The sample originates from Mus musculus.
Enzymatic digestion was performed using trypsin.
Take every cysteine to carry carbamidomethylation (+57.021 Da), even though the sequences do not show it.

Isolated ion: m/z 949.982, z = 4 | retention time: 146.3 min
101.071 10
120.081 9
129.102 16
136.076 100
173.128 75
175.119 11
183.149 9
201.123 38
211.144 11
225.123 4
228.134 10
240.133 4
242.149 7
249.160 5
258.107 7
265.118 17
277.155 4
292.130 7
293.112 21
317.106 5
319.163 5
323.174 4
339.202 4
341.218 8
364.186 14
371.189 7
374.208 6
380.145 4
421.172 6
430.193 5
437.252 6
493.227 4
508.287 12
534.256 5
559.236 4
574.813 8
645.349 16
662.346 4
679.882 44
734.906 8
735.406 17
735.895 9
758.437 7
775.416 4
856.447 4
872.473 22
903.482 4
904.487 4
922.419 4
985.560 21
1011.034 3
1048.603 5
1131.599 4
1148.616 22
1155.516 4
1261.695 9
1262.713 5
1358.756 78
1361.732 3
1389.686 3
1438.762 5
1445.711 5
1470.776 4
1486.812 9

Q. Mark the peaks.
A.
mz,ion
101.07,immonium Q
136.08,immonium Y
173.13,a2
175.12,y1
183.15,internal PL-CO
201.12,b2
211.14,internal PL
228.13,internal NL
242.15,internal LQ
249.16,internal LY-CO
258.11,internal EQ
265.12,internal YE-CO
277.16,internal LY
292.13,internal YQ
293.11,internal YE
317.11,internal SDN
323.17,y5^2
339.20,internal LQP
341.22,internal LNL
364.19,b3
371.19,internal LEQ
374.21,internal PLY
380.15,internal YES
421.17,internal YQE
430.19,internal SDNL
437.25,y3
493.23,b4
508.29,y4
534.26,internal LYQE
574.81,y9^2
645.35,y5
679.88,y11^2
735.41,y12-NH3^2
758.44,y6
872.47,y7
922.42,b8
985.56,y8
1131.60,y9-NH3
1148.62,y9
1261.70,y10
1358.76,y11
1486.81,y12

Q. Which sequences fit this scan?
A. SLYESDNLEQDLEKLYQELQPLYLNLHAYVR (confidence 99%)

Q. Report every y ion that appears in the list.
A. y1, y3, y4, y5, y6, y7, y8, y9, y10, y11 and y12.

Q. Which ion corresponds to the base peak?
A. What appears at m/z 136.076 is immonium Y, namely the immonium ion of tyrosine.

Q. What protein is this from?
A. Angiotensin-converting enzyme (Ace, P09470), residues 832 to 862.